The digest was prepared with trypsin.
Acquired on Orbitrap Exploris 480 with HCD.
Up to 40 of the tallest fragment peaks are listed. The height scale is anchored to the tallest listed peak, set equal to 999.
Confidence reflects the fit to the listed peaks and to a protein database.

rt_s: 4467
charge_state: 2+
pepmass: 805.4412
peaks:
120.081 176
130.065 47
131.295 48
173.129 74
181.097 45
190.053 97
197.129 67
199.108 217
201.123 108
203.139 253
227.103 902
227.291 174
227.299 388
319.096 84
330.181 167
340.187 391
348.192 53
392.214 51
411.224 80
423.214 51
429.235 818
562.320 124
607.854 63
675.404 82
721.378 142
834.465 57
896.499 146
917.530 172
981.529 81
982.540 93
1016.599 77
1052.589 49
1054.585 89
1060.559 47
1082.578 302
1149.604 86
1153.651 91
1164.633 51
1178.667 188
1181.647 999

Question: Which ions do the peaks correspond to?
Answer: y(2) +LA (203.139), y(4) +PE (429.235), y(10) (1149.604), b(2) +VT (201.123), b(3) +F (348.192), b(8) (896.499), b(9) +W (1082.578), b(10) +V (1181.647), y(4)-H2O (411.224), b(3)-H2O (330.181), a(2) (173.129), a(9) (1054.585), a(10) (1153.651), int(VP) (197.129), int(PE-CO) (199.108), int(PE) (227.103), int(PEL) (340.187), int(HWV) (423.214), F immonium (120.081)

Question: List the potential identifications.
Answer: VTFLGLQHWVPELA (prob. 0.99)

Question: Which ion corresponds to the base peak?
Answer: m/z 1181.647 corresponds to b(10), i.e. the first 10 residues (VTFLGLQHWV), charge 1+.

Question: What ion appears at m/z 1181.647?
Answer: m/z 1181.647 = b(10); the first 10 residues (VTFLGLQHWV), charge 1+.